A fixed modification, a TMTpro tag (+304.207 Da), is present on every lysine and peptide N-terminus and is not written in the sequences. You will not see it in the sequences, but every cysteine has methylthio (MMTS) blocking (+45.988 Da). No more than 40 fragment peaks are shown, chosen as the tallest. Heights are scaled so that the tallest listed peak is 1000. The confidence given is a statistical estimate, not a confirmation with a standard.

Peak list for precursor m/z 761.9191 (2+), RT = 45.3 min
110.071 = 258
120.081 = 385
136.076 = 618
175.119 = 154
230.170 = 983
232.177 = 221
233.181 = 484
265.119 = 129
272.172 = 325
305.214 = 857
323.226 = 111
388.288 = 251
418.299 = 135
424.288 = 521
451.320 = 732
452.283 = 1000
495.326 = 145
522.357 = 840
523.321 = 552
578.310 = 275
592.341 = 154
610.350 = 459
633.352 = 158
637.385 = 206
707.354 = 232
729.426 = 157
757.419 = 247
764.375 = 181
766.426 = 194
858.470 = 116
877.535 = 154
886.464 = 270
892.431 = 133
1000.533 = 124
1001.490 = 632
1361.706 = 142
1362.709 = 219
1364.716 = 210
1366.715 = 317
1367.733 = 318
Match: FASFEDAK [very strong]
Molecular formula: C58[13C]14H109N11[15N]4O20
Calculated mass: 1521.8324 Da
Precursor error: -5.8 ppm
Explained intensity: 56%
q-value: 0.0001
Observed mass: 1521.824 Da
Termini: one end was not made by the enzyme
Order not shown by the fragments: none
Peaks accounted for:
120.081  immonium F
305.214  tag ion
424.288  a1
451.320  y1
452.283  b1
495.326  a2
522.357  y2
523.321  b2
592.341  b3-H2O
610.350  b3
637.385  y3
729.426  a4
757.419  b4
766.426  y4
858.470  a5
886.464  b5
1000.533  y6
1001.490  b6

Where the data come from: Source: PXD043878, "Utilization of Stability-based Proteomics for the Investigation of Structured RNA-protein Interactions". The sample was prepared from Homo sapiens. The sample: strain: LNCaP; material: nuclear lysate. Digestion of the proteins employed trypsin. Instrument: Orbitrap Exploris 480, HCD.